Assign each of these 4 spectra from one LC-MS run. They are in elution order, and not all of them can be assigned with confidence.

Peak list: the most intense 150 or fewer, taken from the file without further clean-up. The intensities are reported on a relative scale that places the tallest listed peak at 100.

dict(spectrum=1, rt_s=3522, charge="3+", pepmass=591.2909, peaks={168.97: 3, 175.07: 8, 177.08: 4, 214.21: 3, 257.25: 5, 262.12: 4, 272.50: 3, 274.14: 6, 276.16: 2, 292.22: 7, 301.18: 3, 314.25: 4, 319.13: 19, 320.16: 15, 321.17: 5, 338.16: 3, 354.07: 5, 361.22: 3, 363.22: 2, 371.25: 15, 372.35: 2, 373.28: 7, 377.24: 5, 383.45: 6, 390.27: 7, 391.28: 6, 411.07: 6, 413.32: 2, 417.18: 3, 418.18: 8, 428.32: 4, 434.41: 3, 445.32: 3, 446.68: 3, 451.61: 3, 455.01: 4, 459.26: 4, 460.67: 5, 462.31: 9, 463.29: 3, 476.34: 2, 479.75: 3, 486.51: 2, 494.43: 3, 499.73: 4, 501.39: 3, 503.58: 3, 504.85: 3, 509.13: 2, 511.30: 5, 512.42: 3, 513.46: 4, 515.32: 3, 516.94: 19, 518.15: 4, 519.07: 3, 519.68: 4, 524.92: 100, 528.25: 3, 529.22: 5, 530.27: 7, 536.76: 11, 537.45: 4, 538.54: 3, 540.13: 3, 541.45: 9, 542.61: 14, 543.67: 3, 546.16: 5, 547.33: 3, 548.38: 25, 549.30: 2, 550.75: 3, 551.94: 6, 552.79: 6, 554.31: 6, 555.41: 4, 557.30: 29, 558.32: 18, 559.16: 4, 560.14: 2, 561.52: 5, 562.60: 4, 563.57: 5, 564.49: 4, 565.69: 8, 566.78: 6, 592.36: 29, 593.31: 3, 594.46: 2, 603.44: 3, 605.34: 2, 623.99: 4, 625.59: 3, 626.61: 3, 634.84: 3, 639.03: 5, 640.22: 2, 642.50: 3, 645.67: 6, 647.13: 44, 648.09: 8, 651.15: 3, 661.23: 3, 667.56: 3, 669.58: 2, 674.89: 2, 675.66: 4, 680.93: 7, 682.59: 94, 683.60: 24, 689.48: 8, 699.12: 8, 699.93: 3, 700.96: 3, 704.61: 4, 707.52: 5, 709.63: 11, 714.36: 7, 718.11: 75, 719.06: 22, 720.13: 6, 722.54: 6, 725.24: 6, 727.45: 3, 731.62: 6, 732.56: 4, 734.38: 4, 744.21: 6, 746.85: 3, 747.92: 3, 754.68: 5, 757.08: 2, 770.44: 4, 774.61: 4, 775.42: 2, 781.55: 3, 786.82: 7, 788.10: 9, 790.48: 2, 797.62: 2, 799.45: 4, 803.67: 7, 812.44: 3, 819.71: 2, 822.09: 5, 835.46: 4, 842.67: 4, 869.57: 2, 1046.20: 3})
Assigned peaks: 175.07 [y1+ +R], 377.24 [y3+ +AM], 516.94 [y9++], 647.13 [y11++ +ME], 682.59 [y12++ +A], 718.11 [y13++ +A], 524.92 [y14+++ +H], 548.38 [y15+++ +A], 338.16 [b3+ +EAH], 462.31 [b5-H2O+], 418.18 [b8-H2O++], 463.29 [b5-H2O+ iso1]
Match: EAHAAMELVARSEAMR
Reliability: very high, 98%
Chemical formula: C72H122N24O24S2 | Bond coverage: 8 of 15

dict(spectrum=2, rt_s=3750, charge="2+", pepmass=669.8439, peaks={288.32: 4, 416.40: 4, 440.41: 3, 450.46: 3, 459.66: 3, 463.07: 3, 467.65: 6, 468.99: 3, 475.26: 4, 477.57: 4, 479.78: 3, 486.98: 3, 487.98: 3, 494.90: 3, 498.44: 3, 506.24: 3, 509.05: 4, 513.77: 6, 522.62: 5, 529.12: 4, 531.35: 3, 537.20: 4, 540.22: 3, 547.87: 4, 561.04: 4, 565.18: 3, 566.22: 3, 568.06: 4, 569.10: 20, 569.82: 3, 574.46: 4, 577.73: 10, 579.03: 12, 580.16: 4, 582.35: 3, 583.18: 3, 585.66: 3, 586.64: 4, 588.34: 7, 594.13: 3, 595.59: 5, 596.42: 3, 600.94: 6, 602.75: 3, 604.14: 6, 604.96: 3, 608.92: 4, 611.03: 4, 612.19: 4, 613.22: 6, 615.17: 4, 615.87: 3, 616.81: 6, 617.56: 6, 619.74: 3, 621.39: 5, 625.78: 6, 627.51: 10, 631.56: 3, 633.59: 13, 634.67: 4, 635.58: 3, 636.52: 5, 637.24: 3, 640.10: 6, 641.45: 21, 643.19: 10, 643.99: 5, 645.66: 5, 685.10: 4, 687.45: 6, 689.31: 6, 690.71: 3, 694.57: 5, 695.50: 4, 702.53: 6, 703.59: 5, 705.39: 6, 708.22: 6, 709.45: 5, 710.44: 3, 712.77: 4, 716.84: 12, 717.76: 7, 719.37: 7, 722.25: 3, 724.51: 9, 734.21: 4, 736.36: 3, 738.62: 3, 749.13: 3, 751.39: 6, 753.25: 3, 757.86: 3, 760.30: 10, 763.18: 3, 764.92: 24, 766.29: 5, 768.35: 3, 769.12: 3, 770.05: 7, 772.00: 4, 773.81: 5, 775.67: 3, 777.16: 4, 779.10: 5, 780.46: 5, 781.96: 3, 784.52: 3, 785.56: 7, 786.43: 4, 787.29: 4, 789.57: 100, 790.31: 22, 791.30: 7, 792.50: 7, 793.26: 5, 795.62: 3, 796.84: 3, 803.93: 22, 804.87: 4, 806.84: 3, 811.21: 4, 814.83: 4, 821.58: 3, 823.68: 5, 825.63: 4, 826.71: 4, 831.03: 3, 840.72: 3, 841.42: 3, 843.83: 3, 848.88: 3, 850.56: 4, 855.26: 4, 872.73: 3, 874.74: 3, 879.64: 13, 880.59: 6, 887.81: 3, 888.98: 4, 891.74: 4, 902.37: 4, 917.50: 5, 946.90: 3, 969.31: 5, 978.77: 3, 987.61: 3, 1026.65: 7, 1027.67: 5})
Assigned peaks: 879.64 [y7+], 577.73 [y9++ +QF], 760.30 [b7+], 569.10 [y9-H2O++], 880.59 [y7+ iso1]
Match: LAQFGNEYIQR
Reliability: moderate, 65%
Runners-up: other [very low, 35%]

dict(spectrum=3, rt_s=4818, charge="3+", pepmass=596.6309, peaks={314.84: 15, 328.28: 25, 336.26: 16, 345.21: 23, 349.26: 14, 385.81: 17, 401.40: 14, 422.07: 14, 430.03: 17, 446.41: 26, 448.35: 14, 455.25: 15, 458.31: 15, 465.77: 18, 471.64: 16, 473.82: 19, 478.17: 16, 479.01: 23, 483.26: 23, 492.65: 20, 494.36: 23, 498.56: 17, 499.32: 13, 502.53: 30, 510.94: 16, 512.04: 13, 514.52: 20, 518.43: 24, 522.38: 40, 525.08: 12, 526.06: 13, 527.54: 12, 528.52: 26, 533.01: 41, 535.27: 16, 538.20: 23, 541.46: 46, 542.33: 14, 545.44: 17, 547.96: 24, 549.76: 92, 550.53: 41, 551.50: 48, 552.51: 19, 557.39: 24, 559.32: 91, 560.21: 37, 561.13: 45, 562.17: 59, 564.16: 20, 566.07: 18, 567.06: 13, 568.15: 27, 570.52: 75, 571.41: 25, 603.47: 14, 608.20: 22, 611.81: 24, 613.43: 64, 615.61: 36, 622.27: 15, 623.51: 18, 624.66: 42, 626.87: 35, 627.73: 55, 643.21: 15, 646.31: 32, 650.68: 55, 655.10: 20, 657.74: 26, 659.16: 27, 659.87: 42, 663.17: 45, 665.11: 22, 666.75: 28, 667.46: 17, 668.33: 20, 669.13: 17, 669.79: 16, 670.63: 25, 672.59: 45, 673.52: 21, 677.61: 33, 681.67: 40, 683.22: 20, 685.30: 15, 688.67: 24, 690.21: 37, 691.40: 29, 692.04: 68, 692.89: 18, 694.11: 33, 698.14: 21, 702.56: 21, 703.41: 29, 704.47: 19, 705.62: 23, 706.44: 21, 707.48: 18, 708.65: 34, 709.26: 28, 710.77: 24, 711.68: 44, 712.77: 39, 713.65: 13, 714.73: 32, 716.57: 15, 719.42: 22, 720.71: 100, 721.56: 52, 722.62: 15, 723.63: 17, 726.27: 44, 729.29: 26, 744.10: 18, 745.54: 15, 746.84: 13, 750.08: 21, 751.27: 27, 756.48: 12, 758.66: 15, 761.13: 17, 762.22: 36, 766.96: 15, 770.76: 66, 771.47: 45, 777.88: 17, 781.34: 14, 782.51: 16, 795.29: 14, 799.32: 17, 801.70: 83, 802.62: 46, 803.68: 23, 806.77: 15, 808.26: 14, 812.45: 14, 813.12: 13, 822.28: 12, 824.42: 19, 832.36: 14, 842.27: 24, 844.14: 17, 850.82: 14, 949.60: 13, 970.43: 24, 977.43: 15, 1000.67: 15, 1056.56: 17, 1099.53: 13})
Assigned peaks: 446.41 [y4+], 672.59 [y6+ +IL], 801.70 [y7+ +E], 1000.67 [y9+ +AQ], 694.11 [y12++ +RDD], 494.36 [b9++], 615.61 [b11++ +EI], 802.62 [y7+ iso1]
Match: QGTDRDDAQEILDLAK
Reliability: moderate, 75%
Runners-up: other [very low, 25%]

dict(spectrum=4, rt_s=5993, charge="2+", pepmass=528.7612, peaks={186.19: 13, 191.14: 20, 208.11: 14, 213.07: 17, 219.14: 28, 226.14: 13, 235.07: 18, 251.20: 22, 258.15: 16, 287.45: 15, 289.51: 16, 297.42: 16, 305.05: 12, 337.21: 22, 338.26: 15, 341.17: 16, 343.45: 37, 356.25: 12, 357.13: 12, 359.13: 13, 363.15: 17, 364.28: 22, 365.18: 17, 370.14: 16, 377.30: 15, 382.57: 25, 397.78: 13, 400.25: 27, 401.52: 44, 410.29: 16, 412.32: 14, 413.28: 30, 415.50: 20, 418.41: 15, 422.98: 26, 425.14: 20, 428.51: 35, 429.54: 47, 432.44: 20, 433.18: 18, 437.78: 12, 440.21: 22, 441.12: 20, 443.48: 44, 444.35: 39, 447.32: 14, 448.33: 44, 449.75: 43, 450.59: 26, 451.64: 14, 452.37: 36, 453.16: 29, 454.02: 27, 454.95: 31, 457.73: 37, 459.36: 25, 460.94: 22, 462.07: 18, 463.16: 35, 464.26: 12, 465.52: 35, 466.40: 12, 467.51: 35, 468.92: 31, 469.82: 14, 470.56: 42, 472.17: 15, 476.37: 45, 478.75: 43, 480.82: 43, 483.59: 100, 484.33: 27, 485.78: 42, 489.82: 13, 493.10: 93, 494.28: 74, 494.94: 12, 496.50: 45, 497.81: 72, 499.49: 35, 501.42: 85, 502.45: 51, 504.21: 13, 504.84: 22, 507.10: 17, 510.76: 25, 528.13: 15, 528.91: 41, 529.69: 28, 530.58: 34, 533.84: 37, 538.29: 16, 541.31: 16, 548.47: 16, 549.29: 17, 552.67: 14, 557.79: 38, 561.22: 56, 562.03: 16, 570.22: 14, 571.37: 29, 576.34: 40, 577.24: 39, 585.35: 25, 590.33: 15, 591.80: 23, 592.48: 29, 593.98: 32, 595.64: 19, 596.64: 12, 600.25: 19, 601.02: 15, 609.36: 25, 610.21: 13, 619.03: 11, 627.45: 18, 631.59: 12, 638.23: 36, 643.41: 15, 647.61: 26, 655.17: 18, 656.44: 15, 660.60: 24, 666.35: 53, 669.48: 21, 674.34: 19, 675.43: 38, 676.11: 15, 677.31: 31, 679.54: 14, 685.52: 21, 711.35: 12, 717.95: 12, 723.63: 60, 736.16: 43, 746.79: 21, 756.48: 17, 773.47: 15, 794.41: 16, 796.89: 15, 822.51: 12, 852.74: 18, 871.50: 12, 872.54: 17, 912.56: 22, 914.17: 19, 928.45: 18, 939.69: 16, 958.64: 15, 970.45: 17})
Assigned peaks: no assignments
Match: none found

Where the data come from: Species of origin: Haloferax volcanii. Nickel-chelating Sepharose affinity eluates dialyzed, trypsin digested, C18 desalted; nanoLC on 50 cm C18 column, Orbitrap Velos Pro, data-dependent CID or HCD MS/MS; Proteome Discoverer SEQUEST search. The sample: material: cytoplasmic extract, nickel affinity eluate; extract: His6-tag co-affinity isolation, tryptic digest. Digestion: trypsin. Data were collected with CID fragmentation on LTQ Orbitrap Velos. Fragment masses are of low resolution, good to about 0.5 m/z.